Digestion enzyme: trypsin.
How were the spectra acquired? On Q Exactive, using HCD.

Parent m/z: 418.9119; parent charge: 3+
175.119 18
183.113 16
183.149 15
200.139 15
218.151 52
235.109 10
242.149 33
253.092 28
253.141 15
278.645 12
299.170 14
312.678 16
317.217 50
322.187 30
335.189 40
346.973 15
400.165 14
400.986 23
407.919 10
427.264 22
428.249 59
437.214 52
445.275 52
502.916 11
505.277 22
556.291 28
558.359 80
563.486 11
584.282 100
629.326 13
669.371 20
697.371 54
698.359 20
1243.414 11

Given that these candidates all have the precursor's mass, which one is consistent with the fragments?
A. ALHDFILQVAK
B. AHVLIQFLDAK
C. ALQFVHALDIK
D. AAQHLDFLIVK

Pick A, ALHDFILQVAK. Matched b and y ions by option: 8 for A, 1 for B, 0 for C and 1 for D.

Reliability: 99%
Peak assignments: y2 (218.15) | y3 (317.22) | y4 (445.28) | y5 (558.36) | b3 (322.19) | b4 (437.21) | b5 (584.28) | b6 (697.37) | y2-18 (200.14) | y4-18 (427.26) | y4-17 (428.25) | a5 (556.29) | a6 (669.37) | int(LQ) (242.15) | int(HD) (253.09) | int(QVA) (299.17)